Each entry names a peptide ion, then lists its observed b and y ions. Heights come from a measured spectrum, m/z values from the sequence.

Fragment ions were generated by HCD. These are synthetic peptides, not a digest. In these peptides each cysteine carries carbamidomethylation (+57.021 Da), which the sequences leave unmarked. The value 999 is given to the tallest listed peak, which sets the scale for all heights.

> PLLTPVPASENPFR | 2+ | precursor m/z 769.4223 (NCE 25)
175.119	20	y1
211.144	439	b2
324.228	416	b3
419.240	19	y3
425.276	683	b4
459.227	58	y8 2+
508.762	7	y9 2+
522.329	30	b5
533.283	29	y4
557.288	106	y10 2+
607.812	118	y11 2+
621.397	159	b6
662.326	14	y5
664.354	41	y12 2+
720.896	11	y13 2+
749.358	18	y6
917.448	376	y8
1016.516	30	y9
1113.569	999	y10
1214.616	225	y11
1327.700	128	y12
1440.785	13	y13

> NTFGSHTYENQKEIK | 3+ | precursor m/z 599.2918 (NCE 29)
147.113	93	y1
216.098	240	b2
260.197	191	y2
363.166	21	b3
380.222	29	y6 2+
389.239	39	y3
444.743	5	y7 2+
507.220	14	b5
517.334	37	y4
526.275	20	y8 2+
576.798	52	y9 2+
645.328	117	y10 2+
688.844	86	y11 2+
717.355	536	y12 2+
759.436	49	y6
768.839	37	b13 2+
790.889	999	y13 2+
825.381	14	b14 2+
841.413	148	y14 2+
888.479	58	y7
1051.542	88	y8
1152.589	67	y9
1279.534	5	b11

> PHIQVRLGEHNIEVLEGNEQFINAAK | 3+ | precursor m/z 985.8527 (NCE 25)
218.150	72	y2
235.119	209	b2
403.230	161	y4
641.344	496	b11 2+
663.382	83	y6
697.886	429	b12 2+
762.408	999	b13 2+
811.942	867	b14 2+
868.484	665	b15 2+
933.005	679	b16 2+
961.516	180	b17 2+
963.489	75	y17 2+
1018.537	109	b18 2+
1034.526	110	y9
1083.059	96	b19 2+
1091.548	484	y10
1147.088	166	b20 2+
1191.114	108	y21 2+
1220.591	420	y11
1220.622	420	b21 2+
1277.164	183	b22 2+
1304.677	91	y23 2+
1333.675	323	y12
1334.186	68	b23 2+
1361.220	281	y24 2+
1405.223	115	b25 2+
1432.743	123	y13
1561.786	142	y14

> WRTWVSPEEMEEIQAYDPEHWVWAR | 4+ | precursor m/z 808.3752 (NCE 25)
175.119	136	y1
408.711	106	b6 2+
432.235	116	y3
521.759	107	b8 2+
540.772	335	y8 2+
586.280	161	b9 2+
598.286	188	y9 2+
630.315	157	b4
651.800	194	b10 2+
679.817	444	y10 2+
715.336	941	y11 2+
716.322	346	b11 2+
717.383	263	y5
729.383	632	b5
779.365	999	y12 2+
780.843	554	b12 2+
805.695	568	y19 3+
816.415	808	b6
834.706	162	y20 3+
835.907	568	y13 2+
837.385	213	b13 2+
900.429	778	y14 2+
964.950	458	y15 2+
1030.470	282	y16 2+
1042.510	212	b8
1080.537	267	y8
1094.991	195	y17 2+
1171.553	366	b9

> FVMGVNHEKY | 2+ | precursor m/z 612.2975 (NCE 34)
182.081	999	y1
247.144	742	b2
310.176	290	y2
395.198	135	y6 2+
423.709	85	y7 2+
435.206	52	b4
439.219	93	y3
489.229	220	y8 2+
576.278	249	y4
648.317	49	b6
690.321	185	y5
846.410	433	y7
977.451	865	y8
1042.514	116	b9
1076.519	103	y9

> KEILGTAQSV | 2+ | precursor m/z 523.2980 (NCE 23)
118.086	216	y1
205.118	999	y2
258.145	58	b2
321.695	7	b6 2+
333.177	128	y3
357.213	54	b7 2+
371.229	296	b3
404.214	83	y4
421.243	125	b8 2+
464.759	378	b9 2+
484.313	505	b4
541.334	76	b5
562.283	217	y6
642.382	212	b6
675.367	166	y7
713.419	267	b7
788.451	24	y8
841.478	759	b8
917.494	3	y9
928.510	208	b9

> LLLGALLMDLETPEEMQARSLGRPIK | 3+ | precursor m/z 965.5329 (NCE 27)
147.113	70	y1
227.175	587	b2
340.259	100	b3
397.281	136	b4
468.318	652	b5
581.402	546	b6
694.486	216	b7
806.435	310	y14 2+
825.527	67	b8
856.959	290	y15 2+
921.481	384	y16 2+
940.554	122	b9
978.023	559	y17 2+
1035.536	600	y18 2+
1101.056	999	y19 2+
1157.598	705	y20 2+
1214.140	369	y21 2+
1249.659	139	y22 2+
1278.170	265	y23 2+
1334.712	85	y24 2+
1638.866	64	b15